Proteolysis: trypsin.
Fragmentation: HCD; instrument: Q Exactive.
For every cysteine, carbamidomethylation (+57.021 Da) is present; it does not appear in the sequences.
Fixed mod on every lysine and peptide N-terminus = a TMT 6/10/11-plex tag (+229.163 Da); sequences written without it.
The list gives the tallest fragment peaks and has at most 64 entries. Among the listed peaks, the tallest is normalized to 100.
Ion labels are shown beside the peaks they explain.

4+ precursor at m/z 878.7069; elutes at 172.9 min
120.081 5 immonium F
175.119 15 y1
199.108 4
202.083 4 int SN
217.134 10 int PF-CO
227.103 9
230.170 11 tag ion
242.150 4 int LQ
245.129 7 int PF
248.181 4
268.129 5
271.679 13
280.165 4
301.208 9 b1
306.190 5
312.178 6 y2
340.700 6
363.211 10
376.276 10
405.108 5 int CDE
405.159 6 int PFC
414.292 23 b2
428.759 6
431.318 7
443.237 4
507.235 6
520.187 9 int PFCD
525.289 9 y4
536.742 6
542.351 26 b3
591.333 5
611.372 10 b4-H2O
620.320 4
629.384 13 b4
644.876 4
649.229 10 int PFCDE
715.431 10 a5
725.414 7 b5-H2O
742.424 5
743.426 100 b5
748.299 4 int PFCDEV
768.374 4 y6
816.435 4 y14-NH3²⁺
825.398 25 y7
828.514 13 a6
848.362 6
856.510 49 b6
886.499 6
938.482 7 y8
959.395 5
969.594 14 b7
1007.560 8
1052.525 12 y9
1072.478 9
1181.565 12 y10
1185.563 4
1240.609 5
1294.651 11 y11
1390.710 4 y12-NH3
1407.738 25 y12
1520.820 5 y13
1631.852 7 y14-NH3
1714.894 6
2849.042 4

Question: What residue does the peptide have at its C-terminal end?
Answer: Arginine, i.e. R.

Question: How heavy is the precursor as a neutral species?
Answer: Neutral mass = 4 × (m/z − 1.00728) = 3510.798 Da.

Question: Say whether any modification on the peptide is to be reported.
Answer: Yes, report oxidation on M14.

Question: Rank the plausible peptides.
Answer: ALQSNIIPFCDEVM(ox)QLLLENLGNENVHR
Probability: 90%
Alternatives: none

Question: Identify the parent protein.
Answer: Importin subunit beta-1 (KPNB1, Q14974), residues 680 to 707.

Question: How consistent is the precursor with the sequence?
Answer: The computed m/z is 878.7023; the error is therefore +5.2 ppm.

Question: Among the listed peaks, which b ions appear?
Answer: b1, b2, b3, b4, b5, b6 and b7.

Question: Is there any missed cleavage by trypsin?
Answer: The peptide contains none.